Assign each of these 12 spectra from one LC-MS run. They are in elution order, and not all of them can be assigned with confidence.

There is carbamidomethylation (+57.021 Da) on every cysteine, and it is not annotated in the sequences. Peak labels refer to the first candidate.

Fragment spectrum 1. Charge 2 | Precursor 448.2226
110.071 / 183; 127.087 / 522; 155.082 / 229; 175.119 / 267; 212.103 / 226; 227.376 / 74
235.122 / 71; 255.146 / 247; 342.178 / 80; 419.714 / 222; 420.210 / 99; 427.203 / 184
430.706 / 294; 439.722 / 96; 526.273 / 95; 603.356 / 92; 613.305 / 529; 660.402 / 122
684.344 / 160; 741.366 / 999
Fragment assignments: 175.12 is y1 +R, 427.20 is y3 +HD, 526.27 is y4 +V, 613.31 is y5 +S, 684.34 is y6 +A, 741.37 is y7 +G, 419.71 is y8++ +P, 155.08 is b2 +GP, 212.10 is b3 +G, 127.09 is a2, 110.07 is H immonium
First choice: GPGASVHDR
Est. probability: 0.99

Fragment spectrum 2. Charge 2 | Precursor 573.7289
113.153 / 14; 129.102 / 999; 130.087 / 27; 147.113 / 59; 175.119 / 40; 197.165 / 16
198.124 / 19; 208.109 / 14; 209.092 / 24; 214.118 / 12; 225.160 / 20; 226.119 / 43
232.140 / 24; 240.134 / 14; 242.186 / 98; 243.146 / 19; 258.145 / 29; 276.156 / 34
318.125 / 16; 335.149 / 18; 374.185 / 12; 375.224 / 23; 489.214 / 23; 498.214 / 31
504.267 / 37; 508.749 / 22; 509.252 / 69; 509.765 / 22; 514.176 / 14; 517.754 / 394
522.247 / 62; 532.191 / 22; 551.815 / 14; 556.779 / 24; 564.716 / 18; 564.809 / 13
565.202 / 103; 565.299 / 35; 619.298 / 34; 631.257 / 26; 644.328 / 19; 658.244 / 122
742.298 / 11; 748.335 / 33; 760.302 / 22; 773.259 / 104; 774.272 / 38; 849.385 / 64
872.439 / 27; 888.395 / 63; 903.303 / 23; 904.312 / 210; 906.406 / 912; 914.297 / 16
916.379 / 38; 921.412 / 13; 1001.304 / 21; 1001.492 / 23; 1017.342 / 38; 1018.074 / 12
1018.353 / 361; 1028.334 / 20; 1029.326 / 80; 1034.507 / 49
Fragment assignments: 175.12 is y1 +R, 335.15 is y2 +C, 498.21 is y3 +Y, 658.24 is y4 +C, 904.31 is y6 +MD, 1018.35 is y7 +N, 243.15 is b2 +KN, 374.19 is b3 +M, 489.21 is b4 +D, 318.13 is y2-NH3, 226.12 is b2-NH3, 564.72 is p-H2O++
First choice: KNMDCYCR
Est. probability: 0.99
Probably co-isolated: LKGTEDEVEK [z=2] - 147.11 is y1, 242.19 is b2, 276.16 is y2, 375.22 is y3, 504.27 is y4, 619.30 is y5, 644.33 is b6, 748.34 is y6, 849.39 is y7, 872.44 is b8, 906.41 is y8, 1034.51 is y9

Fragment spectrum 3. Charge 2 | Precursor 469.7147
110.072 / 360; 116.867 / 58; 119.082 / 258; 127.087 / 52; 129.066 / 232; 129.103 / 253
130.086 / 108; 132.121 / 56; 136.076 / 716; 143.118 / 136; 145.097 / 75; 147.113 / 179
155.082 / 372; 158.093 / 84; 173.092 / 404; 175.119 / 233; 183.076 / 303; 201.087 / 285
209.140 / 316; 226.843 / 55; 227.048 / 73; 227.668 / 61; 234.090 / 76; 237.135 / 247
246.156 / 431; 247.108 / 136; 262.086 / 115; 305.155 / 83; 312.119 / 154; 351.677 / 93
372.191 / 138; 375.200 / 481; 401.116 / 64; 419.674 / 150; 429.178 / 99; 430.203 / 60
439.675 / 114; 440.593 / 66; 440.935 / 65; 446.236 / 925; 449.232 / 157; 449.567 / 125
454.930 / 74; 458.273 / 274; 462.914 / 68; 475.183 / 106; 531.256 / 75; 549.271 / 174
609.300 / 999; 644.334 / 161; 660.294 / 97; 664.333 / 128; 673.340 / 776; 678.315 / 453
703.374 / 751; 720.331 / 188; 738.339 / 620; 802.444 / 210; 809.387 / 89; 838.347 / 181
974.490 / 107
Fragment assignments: 175.12 is y1 +R, 246.16 is y2 +A, 375.20 is y3 +E, 446.24 is y4 +A, 609.30 is y5 +Y, 305.16 is y5++, 738.34 is y6 +E, 809.39 is y7 +A, 201.09 is b2 +EA, 158.09 is y1-NH3, 720.33 is y6-H2O, 183.08 is b2-H2O, 312.12 is b3-H2O, 475.18 is b4-H2O, 173.09 is a2, 136.08 is Y immonium
First choice: EAEYAEAR
Est. probability: 0.99

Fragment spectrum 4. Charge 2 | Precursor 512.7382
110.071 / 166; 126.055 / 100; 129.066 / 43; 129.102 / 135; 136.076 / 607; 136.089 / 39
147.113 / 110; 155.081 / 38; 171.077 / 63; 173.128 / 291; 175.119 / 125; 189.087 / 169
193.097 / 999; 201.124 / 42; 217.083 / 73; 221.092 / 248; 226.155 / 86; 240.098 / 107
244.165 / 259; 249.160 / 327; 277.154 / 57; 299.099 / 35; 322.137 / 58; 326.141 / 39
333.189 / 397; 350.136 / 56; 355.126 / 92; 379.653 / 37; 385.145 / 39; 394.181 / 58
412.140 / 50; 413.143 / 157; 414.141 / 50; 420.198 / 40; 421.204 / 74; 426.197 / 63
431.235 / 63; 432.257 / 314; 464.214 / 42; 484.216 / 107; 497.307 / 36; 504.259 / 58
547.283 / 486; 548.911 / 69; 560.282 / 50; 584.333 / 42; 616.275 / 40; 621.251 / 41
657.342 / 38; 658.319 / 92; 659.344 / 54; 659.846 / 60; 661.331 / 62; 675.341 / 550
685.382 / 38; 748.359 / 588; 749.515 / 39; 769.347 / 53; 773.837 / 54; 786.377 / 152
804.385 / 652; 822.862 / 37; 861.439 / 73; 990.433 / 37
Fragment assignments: 175.12 is y1 +R, 333.19 is y3 +GT, 432.26 is y4 +V, 547.28 is y5 +D, 675.34 is y6 +Q, 804.39 is y7 +E, 221.09 is b2 +GY, 350.14 is b3 +E, 658.32 is y6-NH3, 786.38 is y7-H2O, 394.18 is y7-NH3++, 193.10 is a2, 322.14 is a3, 136.08 is Y immonium
First choice: GYEQDVGTR
Est. probability: 0.99

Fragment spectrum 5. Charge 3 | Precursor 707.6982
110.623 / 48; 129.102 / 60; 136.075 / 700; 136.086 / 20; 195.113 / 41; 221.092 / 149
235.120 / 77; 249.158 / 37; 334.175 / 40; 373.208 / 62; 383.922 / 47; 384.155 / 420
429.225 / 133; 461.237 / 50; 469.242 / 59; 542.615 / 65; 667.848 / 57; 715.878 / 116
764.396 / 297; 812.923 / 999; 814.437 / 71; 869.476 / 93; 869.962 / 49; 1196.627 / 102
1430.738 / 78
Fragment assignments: 373.21 is y3 +PEK, 1196.63 is y11, 1430.74 is y13 +PH, 715.88 is y13++, 764.40 is y14++ +P, 812.92 is y15++ +P, 869.48 is y16++ +L, 221.09 is b2 +YG, 384.16 is b3 +Y, 129.10 is y1-H2O, 195.11 is PP internal, 235.12 is PH internal, 334.18 is GYL internal, 429.23 is PPPH internal, 136.08 is Y immonium
First choice: YGYLPPPHPAQAQLQSPEK
Est. probability: 0.90

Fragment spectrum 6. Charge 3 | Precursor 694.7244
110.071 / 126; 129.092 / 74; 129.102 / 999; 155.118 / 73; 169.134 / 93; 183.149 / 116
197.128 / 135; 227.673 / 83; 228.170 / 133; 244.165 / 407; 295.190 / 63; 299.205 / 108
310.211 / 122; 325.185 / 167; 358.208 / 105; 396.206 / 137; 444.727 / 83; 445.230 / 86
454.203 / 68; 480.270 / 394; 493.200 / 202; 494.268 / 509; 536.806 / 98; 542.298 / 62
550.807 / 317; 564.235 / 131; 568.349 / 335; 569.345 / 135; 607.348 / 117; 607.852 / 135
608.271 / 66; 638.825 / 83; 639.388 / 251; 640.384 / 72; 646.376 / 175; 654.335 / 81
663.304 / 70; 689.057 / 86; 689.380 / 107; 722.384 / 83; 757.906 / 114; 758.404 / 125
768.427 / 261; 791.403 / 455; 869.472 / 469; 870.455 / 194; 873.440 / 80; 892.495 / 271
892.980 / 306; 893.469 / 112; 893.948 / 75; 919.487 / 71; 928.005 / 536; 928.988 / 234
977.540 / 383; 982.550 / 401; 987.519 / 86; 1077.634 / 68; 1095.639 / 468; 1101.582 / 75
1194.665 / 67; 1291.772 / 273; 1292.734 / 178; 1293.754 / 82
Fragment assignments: -
First choice: no confident match

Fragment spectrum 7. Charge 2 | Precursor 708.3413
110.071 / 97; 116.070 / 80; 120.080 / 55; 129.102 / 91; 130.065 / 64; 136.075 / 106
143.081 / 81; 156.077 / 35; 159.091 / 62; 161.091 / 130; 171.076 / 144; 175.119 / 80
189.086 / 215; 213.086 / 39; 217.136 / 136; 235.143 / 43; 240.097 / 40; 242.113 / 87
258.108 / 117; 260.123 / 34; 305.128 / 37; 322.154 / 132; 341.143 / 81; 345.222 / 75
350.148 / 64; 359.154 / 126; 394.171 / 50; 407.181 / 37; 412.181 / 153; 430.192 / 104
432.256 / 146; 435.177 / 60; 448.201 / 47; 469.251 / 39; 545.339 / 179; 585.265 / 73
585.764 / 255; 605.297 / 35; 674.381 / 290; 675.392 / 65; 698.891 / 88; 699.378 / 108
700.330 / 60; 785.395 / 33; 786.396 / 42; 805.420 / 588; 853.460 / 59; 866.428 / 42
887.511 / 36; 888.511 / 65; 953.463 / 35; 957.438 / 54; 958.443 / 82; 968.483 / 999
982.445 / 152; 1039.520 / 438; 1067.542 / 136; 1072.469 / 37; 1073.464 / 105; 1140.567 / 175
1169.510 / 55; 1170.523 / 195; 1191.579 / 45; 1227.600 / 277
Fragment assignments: -
First choice: unknown

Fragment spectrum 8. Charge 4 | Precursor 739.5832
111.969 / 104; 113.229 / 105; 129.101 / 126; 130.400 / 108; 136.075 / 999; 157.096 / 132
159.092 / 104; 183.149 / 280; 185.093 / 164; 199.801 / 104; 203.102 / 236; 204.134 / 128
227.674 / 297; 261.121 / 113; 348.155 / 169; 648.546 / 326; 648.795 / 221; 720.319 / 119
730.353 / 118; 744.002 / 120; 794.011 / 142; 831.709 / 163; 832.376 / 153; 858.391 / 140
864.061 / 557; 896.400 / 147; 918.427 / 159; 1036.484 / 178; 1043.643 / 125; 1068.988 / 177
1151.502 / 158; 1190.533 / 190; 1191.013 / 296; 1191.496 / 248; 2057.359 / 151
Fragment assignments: -
First choice: unknown

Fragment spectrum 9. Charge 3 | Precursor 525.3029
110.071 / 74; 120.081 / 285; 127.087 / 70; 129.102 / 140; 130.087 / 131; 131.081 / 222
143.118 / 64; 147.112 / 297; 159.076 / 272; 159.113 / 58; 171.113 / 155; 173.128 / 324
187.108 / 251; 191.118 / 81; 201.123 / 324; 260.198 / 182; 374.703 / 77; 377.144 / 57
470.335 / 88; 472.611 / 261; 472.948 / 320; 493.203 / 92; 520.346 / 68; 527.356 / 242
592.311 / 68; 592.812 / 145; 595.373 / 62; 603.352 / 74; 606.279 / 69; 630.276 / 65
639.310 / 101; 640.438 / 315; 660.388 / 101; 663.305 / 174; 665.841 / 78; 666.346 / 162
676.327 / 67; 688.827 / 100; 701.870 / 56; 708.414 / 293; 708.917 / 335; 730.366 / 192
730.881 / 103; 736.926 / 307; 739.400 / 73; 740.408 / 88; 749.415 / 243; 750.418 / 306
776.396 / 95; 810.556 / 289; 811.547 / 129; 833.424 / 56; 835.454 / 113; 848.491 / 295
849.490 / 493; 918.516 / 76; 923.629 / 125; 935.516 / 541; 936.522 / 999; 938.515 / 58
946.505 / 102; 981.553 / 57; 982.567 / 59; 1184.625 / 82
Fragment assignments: 147.11 is y1 +K, 260.20 is y2 +I, 470.34 is y4 +PL, 527.36 is y5 +G, 640.44 is y6 +L, 810.56 is y8 +GI, 923.63 is y9 +L, 595.37 is y11++ +EH, 708.41 is y13++ +PE, 472.61 is y13+++, 736.93 is y14++ +G, 159.08 is b2 +TG, 129.10 is y1-H2O, 130.09 is y1-NH3, 592.31 is b12-H2O++, 131.08 is a2, 493.20 is PEEH internal, 663.31 is PEEHLG internal, 110.07 is H immonium, 472.95 is y13+++ isotope, 708.92 is y13++ isotope
First choice: TGPEEHLGILGPLIK
Est. probability: 0.99
Probably co-isolated: ISVNDFIIK [z=2] - 201.12 is b2, 520.35 is y4, 676.33 is b6, 749.42 is y6, 848.49 is y7, 935.52 is y8

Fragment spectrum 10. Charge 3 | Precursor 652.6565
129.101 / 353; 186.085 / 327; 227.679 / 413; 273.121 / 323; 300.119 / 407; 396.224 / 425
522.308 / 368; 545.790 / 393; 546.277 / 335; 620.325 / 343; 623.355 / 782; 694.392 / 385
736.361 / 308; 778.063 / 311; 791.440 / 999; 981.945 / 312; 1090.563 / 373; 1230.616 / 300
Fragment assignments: 522.31 is y4, 623.36 is y5 +T, 694.39 is y6 +A, 791.44 is y7 +P, 396.22 is y7++, 1090.56 is y10 +PDS, 545.79 is y10++, 186.09 is b2 +GQ, 273.12 is b3 +S, 300.12 is PDS internal
First choice: GQSFFIDAPDSPATLAYR
Est. probability: 0.90

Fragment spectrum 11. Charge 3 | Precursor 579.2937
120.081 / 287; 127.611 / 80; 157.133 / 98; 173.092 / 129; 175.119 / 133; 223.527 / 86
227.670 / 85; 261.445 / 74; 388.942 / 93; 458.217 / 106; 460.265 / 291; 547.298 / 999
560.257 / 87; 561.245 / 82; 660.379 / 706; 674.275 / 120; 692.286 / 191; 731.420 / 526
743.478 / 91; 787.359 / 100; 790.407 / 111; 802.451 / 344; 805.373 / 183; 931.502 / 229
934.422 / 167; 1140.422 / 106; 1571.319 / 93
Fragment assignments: 175.12 is y1 +R, 460.27 is y3 +WV, 547.30 is y4 +S, 660.38 is y5 +L, 731.42 is y6 +A, 802.45 is y7 +A, 931.50 is y8 +E, 692.29 is b7, 805.37 is b8 +L, 934.42 is b9 +E, 674.28 is b7-H2O, 787.36 is b8-H2O, 173.09 is a2, 120.08 is F immonium
First choice: EAFETGGLEAALSWVR
Est. probability: 0.99

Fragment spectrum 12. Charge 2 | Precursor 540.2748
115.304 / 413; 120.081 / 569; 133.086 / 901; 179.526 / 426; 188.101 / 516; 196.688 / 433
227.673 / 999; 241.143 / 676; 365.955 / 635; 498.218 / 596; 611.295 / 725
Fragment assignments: 498.22 is b4, 611.30 is b5 +L
First choice: WHSSLANHK
Est. probability: 0.85

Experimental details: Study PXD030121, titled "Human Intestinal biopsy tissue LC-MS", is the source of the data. The specimen is from Homo sapiens. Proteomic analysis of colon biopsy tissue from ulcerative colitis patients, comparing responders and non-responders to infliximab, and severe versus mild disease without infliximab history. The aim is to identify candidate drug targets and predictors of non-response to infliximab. The protease used was trypsin. The fragmentation method was HCD, and the measurements were made on Orbitrap Exploris 480.